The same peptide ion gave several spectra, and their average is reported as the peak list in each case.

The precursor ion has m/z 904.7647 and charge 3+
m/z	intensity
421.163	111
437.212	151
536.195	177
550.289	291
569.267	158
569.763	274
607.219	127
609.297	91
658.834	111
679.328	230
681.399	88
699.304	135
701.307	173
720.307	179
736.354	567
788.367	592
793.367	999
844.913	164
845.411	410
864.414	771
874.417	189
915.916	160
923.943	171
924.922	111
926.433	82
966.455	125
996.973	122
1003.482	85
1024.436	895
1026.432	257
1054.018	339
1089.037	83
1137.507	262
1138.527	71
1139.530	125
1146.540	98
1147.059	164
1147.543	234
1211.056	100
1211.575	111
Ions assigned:
437.212 → y_3 +FDR
550.289 → y_4 +L
679.328 → y_5 +E
736.354 → y_6 +G
793.367 → y_7 +G
864.414 → y_8 +A
1024.436 → y_9 +C[+57.0215]
1137.507 → y_10 +L
569.267 → y_10(2+)
699.304 → y_12(2+) +ME
996.973 → y_17(2+)
1089.037 → y_19(2+) +AL
1146.540 → y_20(2+) +D
1211.056 → y_21(2+) +E
421.163 → b_4
536.195 → b_5 +D
607.219 → b_6 +A
720.307 → b_7 +L
966.455 → b_9 +FV
788.367 → b_14(2+)
844.913 → b_15(2+) +L
924.922 → b_16(2+) +C[+57.0215]
1138.527 → b_21(2+)
915.916 → b_16-H2O(2+)
1147.059 → y_20(2+) M+1
1147.543 → y_20(2+) M+2
1211.575 → y_21(2+) M+1
Top candidate: GAYEDALFVHLVMELC[+57.0215]AGGELFDR - 99%
Modifications: carbamidomethylation on C16
Elemental formula: C121H182N30O37S2
Intensity explained: 75%
Bond coverage: 15 of 23

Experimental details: Sample: Zea mays. Fragmentation: CID.